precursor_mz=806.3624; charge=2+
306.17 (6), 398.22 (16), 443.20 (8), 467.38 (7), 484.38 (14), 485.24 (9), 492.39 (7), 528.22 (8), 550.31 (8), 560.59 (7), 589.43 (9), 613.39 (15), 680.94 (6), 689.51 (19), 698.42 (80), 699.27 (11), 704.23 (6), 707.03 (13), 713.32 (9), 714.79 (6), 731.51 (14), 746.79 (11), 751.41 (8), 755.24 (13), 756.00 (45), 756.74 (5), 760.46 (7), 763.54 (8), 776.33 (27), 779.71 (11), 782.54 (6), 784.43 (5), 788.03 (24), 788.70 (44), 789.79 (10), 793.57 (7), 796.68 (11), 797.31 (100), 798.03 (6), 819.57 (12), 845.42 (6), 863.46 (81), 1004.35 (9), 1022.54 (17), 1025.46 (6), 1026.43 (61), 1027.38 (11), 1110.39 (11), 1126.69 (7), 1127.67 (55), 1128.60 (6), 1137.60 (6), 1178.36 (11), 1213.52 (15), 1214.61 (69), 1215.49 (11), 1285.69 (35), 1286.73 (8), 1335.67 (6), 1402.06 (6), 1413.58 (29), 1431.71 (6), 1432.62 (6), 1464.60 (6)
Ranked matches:
- TPQASTYSYETSDR[Label:13C(6)] - confident, 99%
Modifications: a heavy SILAC label on R14
Calculated monoisotopic mass: 1610.7156 Da
Precursor mass error: -3.3 ppm
Bond coverage: 10 of 13
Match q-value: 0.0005
Residues whose order the peaks leave open: P2-Q3, T11-D13
Peak labels: 797.31 = parent-H2O++ | 863.46 = y7 | 698.42 = y12-H2O++ | 1214.61 = y10 | 1026.43 = y8 | 1127.67 = y9 | 756.00 = y13++ | 1285.69 = y11 | 1413.58 = y12 or b13-H2O | 776.33 = y6 | 398.22 = b4 | 613.39 = y5 | 484.38 = y4 | 731.51 = b7-H2O | 819.57 = b8-NH3 | 1110.39 = b10-H2O or y9-NH3 | 1215.49 = y10 isotope | 1027.38 = y8 isotope | 1286.73 = y11 isotope | 845.42 = y7-H2O | 1432.62 = b13 isotope | 1431.71 = b13

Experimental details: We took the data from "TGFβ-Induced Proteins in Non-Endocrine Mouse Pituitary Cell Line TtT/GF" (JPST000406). The sample was obtained from Mus musculus. The sample: strain: TtT/GF; material: cultured cells; silac mix: vehicle (light) and TGFβ (heavy); fraction: fraction 4. Proteins were digested with trypsin. The experiment used LTQ Orbitrap as its mass spectrometer. Low-resolution MS/MS; allow 0.5 m/z on fragment masses.